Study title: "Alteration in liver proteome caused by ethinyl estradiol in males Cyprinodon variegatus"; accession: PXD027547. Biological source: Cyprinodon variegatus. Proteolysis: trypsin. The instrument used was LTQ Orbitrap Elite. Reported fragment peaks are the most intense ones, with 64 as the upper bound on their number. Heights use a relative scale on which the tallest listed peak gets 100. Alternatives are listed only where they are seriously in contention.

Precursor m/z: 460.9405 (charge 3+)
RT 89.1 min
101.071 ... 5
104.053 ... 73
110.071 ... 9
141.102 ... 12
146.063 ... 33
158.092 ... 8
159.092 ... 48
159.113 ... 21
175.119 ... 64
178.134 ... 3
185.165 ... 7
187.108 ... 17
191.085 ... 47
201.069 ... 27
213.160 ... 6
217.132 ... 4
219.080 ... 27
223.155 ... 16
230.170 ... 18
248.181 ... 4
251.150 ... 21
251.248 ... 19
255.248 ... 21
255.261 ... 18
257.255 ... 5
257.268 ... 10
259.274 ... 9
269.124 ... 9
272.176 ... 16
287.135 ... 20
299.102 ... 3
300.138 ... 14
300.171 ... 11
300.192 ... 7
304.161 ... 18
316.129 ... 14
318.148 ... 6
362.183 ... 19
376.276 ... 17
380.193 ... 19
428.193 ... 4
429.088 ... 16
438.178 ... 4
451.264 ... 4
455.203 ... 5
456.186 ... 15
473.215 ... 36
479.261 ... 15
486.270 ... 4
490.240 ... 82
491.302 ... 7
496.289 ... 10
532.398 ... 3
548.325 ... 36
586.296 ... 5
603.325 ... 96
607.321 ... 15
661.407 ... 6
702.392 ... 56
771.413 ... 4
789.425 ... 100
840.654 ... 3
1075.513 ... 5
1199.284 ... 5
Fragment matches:
* 101.071 = imm. Q
* 110.071 = imm. H
* 223.155 = a2
* 230.170 = whole tag
* 251.150 = b2
* 304.161 = b5^2
* 362.183 = b3-H2O
* 376.276 = y1
* 380.193 = b3
* 451.264 = a4
* 479.261 = b4
* 491.302 = y2
* 548.325 = y3
* 607.321 = b5
* 661.407 = y4
* 702.392 = b6-H2O
Candidate: HIEVQILGDK[TMT6plex], 99%
Modifications: a TMT 6/10/11-plex tag on K10
Calculated mass: 1379.7976 Da
Intensity explained: 22%
Bonds covered: 8 of 9
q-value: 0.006
Neutral mass: 1379.800 Da